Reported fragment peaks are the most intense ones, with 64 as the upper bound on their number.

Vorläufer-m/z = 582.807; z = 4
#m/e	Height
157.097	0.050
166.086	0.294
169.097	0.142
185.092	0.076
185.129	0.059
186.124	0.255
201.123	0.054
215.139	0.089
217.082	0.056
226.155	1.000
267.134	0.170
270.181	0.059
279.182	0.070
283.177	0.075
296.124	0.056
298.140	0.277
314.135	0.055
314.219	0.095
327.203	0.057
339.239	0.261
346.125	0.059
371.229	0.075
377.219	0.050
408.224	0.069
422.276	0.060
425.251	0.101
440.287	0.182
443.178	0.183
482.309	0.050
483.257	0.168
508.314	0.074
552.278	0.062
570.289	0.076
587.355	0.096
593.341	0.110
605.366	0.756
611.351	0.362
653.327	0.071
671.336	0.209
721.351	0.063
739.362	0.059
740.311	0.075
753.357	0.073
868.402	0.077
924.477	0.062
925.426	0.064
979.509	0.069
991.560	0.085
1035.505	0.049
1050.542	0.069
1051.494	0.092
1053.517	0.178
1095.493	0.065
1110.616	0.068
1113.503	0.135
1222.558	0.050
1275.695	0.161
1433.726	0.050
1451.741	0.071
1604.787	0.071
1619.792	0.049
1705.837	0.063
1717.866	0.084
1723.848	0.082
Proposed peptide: GKKPAEPSEEPKAADSTPKLTF
Confidence: confident
Calculated monoisotopic mass: 2327.2009 Da
Share of listed intensity explained: 74%
Cleavages seen: 12 of 21
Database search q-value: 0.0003
Precursor neutral mass: 2327.199 Da
Peaks accounted for: 157.097 = int(PS-CO); 166.086 = y1; 169.097 = b2-NH3; 185.092 = int(PS); 186.124 = b2; 215.139 = int(LT); 217.082 = int(SE); 226.155 = int(KP); 267.134 = y2; 296.124 = int(EPS-H2O); 298.140 = int(PAE); 314.135 = int(EPS); 314.219 = b3; 327.203 = int(TPK); 339.239 = int(PKL); 346.125 = int(SEE); 440.287 = int(TPKL); 443.178 = int(EPSE); 482.309 = b5; 483.257 = int(PKAAD); 508.314 = y4; 570.289 = int(PKAADS); 587.355 = y5-H2O; 593.341 = b6-H2O; 605.366 = y5; 611.351 = b6; 924.477 = b9; 979.509 = y9; 1035.505 = b10-H2O; 1050.542 = y10; 1053.517 = b10; 1275.695 = y12; 1604.787 = b16-H2O; 1705.837 = b17-H2O; 1717.866 = y16; 1723.848 = b17

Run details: The sample derives from Caenorhabditis elegans. Recorded for this sample: strain: syp-4::ha(ie29); gfp::cosa-1(meIs8); genotype: HA-tagged SYP-4, GFP-tagged COSA-1; material: meiotic nuclei from germline; time: young adult (48 hours after L1); medium: peptone-enriched nematode growth medium with E. coli OP50; treatment: bait: anti-HA antibody (SYP-4::HA); extract: anti-HA immunoprecipitation, in-gel digestion. enzyme=chymotrypsin.